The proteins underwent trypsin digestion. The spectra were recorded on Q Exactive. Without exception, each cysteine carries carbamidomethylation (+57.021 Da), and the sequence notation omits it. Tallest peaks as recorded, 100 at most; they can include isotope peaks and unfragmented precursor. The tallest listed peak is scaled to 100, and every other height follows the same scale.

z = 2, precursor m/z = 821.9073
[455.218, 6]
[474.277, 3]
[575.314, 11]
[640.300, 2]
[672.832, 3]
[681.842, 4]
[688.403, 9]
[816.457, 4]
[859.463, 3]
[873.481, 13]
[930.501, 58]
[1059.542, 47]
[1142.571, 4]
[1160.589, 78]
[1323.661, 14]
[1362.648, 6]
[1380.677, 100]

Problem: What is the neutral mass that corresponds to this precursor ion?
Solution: It is 1641.800 Da, since (m/z − 1.00728) × 2 gives that value.

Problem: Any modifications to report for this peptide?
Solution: Nope.

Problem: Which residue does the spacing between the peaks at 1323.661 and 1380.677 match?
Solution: The spacing of 57.016 matches glycine (G), whose residue mass is 57.021.

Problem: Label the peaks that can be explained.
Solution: 575.314 y5 | 688.403 y6 +L | 816.457 y7 +Q | 873.481 y8 +G | 930.501 y9 +G | 1059.542 y10 +E | 1160.589 y11 +T | 1323.661 y12 +Y | 1380.677 y13 +G | 1142.571 y11-H2O | 681.842 y13-H2O++

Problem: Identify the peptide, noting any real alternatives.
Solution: YVGYTEGGQLTEAVR
Reliability: firm, 99%

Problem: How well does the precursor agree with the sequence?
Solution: Theoretical m/z 821.9072; mass error +0.1 ppm.

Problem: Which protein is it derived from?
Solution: Chaperone protein ClpC1, chloroplastic (CLPC1, Q9FI56), residues 693 to 707; the same sequence is also encoded elsewhere (other genes: 4).

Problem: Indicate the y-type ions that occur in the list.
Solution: y5, y6, y7, y8, y9, y10, y11, y12 and y13.

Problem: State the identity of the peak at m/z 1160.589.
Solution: The ion y11 gives the peak at m/z 1160.589; it corresponds to the last 11 residues (TEGGQLTEAVR), charge 1+.